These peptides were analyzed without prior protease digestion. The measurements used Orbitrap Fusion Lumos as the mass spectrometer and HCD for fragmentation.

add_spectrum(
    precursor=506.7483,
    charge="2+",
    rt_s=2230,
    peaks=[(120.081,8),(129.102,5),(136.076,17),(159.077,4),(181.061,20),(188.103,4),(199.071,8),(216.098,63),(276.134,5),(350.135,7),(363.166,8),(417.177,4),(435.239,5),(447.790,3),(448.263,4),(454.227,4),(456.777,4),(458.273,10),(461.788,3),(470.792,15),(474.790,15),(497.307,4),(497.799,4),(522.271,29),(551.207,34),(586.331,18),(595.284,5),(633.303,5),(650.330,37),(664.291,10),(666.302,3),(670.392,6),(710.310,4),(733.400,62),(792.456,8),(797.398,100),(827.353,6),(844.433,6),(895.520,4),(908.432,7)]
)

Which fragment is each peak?
y3+ +RM(+15.99)I 435.239, y4+ +S 522.271, y5+ +Q 650.330, y6+ +F 797.398, b2+ +SQ 216.098, b3+ +F 363.166, y4-CH4SO+ 458.273, y5-CH4SO+ 586.331, y5-NH3+ 633.303, y6-CH4SO+ 733.400, y7-NH3+ 908.432, y7-H2O++ 454.227, b2-NH3+ 199.071, a2+ 188.103, internal QF 276.134, immonium F 120.081

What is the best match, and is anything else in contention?
SQFQSRM(+15.99)I (very strong)

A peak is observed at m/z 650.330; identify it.
At m/z 650.330: y5+, corresponding to the last 5 residues (QSRMI), charge 1+.